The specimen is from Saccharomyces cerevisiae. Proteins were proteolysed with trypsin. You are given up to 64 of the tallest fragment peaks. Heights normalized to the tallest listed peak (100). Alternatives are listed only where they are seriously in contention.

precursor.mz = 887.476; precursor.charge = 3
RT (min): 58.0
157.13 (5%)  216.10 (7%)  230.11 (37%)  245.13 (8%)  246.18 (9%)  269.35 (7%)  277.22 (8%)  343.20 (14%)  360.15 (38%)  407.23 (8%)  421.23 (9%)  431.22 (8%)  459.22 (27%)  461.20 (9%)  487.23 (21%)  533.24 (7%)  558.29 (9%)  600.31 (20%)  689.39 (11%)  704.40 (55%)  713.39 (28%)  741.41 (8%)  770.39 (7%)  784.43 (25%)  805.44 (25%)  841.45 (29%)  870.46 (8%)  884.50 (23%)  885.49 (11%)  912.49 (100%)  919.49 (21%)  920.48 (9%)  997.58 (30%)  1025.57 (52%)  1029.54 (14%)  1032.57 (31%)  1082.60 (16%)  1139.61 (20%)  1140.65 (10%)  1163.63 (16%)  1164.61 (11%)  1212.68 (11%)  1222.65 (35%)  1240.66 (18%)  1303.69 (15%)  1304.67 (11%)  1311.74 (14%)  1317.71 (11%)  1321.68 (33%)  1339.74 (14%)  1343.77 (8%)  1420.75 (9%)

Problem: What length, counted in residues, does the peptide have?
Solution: It has 26 residues.

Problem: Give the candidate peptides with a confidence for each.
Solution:
1. TRNDLIAGAIGGTVGTMLNTPFDVVK | secure, 99%

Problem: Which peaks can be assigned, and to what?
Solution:
216.10: internal NT
245.13: internal PF
246.18: y2
360.15: internal PFD
421.23: b8^2+
459.22: internal PFDV
487.23: b4
558.29: internal PFDVV
600.31: b5
704.40: y6
713.39: b6
784.43: b7
805.44: y7
841.45: b8
884.50: a9
912.49: b9
919.49: y8
997.58: a10
1025.57: b10
1032.57: y9
1082.60: b11
1139.61: b12
1163.63: y10
1212.68: a13
1222.65: b13-18
1240.66: b13
1303.69: y12-18
1304.67: y12-17
1311.74: a14
1321.68: y12
1339.74: b14
1420.75: y13

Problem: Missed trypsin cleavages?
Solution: 1 (after R2).

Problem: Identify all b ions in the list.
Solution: b4, b5, b6, b7, b8, b9, b10, b11, b12, b13 and b14.